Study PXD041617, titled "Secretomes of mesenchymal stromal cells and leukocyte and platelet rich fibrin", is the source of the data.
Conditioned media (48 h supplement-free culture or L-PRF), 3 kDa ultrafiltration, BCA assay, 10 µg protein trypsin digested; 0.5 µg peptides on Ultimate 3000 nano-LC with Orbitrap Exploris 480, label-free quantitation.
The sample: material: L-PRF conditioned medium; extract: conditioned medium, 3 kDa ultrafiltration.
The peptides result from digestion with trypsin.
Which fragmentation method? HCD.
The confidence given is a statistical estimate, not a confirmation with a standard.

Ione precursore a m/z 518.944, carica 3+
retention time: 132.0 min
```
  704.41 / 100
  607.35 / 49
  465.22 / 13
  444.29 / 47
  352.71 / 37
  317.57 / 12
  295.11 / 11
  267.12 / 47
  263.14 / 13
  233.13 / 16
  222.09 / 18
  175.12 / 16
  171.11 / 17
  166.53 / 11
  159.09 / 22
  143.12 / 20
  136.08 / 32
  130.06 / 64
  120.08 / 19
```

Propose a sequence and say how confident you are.
MYVAVWTPYGVLR
Confidence: 0.99
Alternatives: none close

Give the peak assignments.
175.12 y1, 444.29 y4, 607.35 y5, 704.41 y6, 352.71 y6^2, 295.11 b2, 465.22 b4, 267.12 a2, 143.12 VA-CO internal, 171.11 VA internal, 136.08 imm Y, 159.09 imm W

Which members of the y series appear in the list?
y1, y4, y5 and y6.